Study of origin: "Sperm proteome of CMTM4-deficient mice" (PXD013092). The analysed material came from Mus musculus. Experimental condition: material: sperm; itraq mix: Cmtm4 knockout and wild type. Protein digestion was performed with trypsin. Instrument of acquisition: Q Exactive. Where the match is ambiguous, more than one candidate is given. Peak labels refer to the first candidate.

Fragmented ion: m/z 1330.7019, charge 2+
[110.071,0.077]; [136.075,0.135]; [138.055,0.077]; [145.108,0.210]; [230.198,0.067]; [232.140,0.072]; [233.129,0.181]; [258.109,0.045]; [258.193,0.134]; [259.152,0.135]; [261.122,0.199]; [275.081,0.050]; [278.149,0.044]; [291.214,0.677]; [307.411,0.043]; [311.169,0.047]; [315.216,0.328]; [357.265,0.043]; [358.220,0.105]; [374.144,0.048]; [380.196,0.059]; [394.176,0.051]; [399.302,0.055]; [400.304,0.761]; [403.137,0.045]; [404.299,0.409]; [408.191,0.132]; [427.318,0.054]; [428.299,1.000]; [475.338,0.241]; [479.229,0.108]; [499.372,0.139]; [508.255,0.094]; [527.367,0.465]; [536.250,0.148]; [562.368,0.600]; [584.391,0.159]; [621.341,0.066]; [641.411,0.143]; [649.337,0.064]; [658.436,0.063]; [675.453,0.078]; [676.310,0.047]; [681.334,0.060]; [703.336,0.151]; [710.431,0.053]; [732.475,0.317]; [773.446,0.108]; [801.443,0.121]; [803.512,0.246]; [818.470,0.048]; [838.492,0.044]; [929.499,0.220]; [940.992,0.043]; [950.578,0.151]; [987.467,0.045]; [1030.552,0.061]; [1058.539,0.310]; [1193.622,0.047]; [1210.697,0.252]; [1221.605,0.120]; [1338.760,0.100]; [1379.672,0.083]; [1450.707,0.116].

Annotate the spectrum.
291.214 y1 +K(+144.10), 404.299 y2 +L, 475.338 y3 +A, 562.368 y4 +S, 675.453 y5 +I, 732.475 y6 +G, 803.512 y7 +A, 950.578 y8 +F, 1210.697 y10 +PY, 1338.760 y12 +GA, 258.193 b1 +(+144.10)-I, 315.216 b2 +G, 428.299 b3 +I, 527.367 b4 +V, 584.391 b5 +G, 641.411 b6 +G, 801.443 b7 +C(+57.02), 929.499 b8 +Q, 1058.539 b9 +E, 1221.605 b10 +Y, 1379.672 b12 +TG, 1450.707 b13 +A, 230.198 a1, 400.304 a3, 499.372 a4, 773.446 a7, 1030.552 a9, 233.129 int. PY-CO, 258.109 int. QE, 261.122 int. PY, 275.081 int. GGC(+57.02), 403.137 int. GGC(+57.02)Q, 408.191 int. PYF, 479.229 int. APYF, 536.250 int. PYFAG, 649.337 int. PYFAGI, 136.075 immonium Y, 145.108 tag ion

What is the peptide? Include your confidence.
(+144.10)-IGIVGGC(+57.02)QEYTGAPYFAGISALK(+144.10)
Posterior probability: 99%
Not ruled out: n/a

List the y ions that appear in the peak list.
y1, y2, y3, y4, y5, y6, y7, y8, y10 and y12.

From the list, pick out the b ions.
b1, b2, b3, b4, b5, b6, b7, b8, b9, b10, b12 and b13.